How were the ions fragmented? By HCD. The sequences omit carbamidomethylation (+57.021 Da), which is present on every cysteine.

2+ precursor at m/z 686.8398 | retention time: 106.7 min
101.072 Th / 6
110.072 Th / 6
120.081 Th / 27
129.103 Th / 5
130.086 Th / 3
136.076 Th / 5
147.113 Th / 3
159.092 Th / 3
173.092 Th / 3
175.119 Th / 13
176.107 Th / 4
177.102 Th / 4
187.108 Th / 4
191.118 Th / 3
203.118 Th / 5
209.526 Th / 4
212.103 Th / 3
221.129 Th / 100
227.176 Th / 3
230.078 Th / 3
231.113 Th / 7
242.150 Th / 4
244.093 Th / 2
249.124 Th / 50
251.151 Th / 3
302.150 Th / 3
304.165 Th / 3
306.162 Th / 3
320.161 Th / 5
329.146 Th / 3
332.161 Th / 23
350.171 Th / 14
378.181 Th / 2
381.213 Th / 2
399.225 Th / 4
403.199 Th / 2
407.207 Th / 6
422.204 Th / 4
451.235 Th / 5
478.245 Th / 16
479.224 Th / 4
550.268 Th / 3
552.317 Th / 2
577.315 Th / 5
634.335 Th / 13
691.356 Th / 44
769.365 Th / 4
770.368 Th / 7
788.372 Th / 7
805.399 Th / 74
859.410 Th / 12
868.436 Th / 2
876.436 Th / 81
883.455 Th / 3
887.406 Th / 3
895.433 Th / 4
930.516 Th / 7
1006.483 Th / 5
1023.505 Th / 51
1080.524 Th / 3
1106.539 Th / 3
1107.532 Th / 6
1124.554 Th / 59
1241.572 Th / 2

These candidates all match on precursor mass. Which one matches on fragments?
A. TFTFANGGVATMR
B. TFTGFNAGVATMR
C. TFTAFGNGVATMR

Choice A, TFTFANGGVATMR. Matching the b and y ions to the spectrum gives 15 for A, 11 for B and 13 for C.

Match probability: 0.99
Peak assignments: 120.081 is F immonium | 173.092 is AT internal | 175.119 is y1 | 221.129 is a2 | 231.113 is b2-18 | 249.124 is b2 | 302.150 is TFA-18 internal | 306.162 is y2 | 320.161 is TFA internal | 332.161 is b3-18 | 350.171 is b3 | 403.199 is y8(2+) | 407.207 is y3 | 478.245 is y4 | 479.224 is b4-18 | 550.268 is b5-18 | 577.315 is y5 | 634.335 is y6 | 691.356 is y7 | 788.372 is y8-17 | 805.399 is y8 | 859.410 is y9-17 | 876.436 is y9 | 895.433 is b9 | 1006.483 is y10-17 | 1023.505 is y10 | 1106.539 is y11-18 | 1107.532 is y11-17 | 1124.554 is y11